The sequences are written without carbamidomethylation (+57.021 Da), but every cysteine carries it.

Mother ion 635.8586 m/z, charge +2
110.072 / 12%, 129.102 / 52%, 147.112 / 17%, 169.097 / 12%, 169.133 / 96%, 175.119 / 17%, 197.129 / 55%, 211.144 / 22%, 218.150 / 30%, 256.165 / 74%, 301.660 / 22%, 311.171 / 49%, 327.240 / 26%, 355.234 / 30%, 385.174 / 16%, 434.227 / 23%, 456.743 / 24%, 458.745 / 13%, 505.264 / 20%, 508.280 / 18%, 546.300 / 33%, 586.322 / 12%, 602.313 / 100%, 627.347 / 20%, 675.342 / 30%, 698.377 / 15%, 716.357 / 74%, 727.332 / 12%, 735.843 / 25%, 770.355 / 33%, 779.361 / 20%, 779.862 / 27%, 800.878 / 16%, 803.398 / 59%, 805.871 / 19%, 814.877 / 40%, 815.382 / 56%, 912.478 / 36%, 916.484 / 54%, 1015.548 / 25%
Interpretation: VGVVIQEGGKER 0.99
Calculated mass: 1269.7041 Da; Error: -1.1 ppm; Share of listed intensity explained: 35%; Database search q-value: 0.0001; Neutral mass: 1269.703 Da; Stretches of unproven order: G2-V3, G8-E11
Peak annotations: 175.12 = y1+, 546.30 = y5+, 675.34 = y6+, 803.40 = y7+, 916.48 = y8+, 458.75 = y8++, 1015.55 = y9+, 508.28 = y9++, 586.32 = y11++, 256.17 = b3+, 355.23 = b4+, 129.10 = a2+, 327.24 = a4+, 627.35 = p-NH3++

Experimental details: Stable isotope probing with 13C-bicarbonate combined with metaproteomics was used to follow carbon transfer from the cyanobacterium Candidatus Phormidium alkaliphilum to heterotrophic members of an alkaliphilic soda-lake consortium. Cultures from a stirred photobioreactor received 2% 13C bicarbonate under a 16:8 h light:dark cycle. Samples were taken initially and at the end of each day and night over two days. Experimental condition: organism: cyanobacterial consortium (Candidatus Phormidium alkaliphilum with heterotrophic bacteria); material: cell pellet; treatment: 13C-bicarbonate (2% 13C); setting: stirred photobioreactor, 16:8 h light:dark. The proteins were cleaved with trypsin. Instrument: Q Exactive; fragmentation: HCD.